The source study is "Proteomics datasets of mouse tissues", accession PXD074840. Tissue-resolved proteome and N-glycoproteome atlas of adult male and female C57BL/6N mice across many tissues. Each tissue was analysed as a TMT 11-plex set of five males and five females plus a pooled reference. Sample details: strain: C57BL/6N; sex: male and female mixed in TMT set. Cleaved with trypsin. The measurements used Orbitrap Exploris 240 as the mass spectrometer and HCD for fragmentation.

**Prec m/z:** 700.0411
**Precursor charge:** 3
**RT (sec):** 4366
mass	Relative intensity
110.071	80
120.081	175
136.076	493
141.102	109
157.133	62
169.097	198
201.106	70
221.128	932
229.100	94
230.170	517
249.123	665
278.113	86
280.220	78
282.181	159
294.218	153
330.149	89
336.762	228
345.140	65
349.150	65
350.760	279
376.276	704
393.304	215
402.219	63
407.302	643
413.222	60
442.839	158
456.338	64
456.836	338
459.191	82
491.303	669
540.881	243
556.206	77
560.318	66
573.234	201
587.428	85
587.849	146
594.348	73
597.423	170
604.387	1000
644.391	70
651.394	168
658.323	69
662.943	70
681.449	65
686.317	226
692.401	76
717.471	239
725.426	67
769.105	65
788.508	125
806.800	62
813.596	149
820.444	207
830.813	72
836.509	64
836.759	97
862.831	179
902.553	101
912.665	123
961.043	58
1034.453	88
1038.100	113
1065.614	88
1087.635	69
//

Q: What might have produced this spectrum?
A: TFVPMTENIYNAIIDK[TMT6plex], 99%

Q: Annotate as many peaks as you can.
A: F immonium 120.08; Y immonium 136.08; PM-CO internal 201.11; a2 221.13; PM internal 229.10; tag ion 230.17; b2 249.12; YN internal 278.11; PMT internal 330.15; TEN internal 345.14; YNA internal 349.15; y1 376.28; PMTE internal 459.19; y2 491.30; PMTEN internal 573.23; y3 604.39; PMTENI internal 686.32; y4 717.47; y5 788.51; y6 902.55; y7 1065.61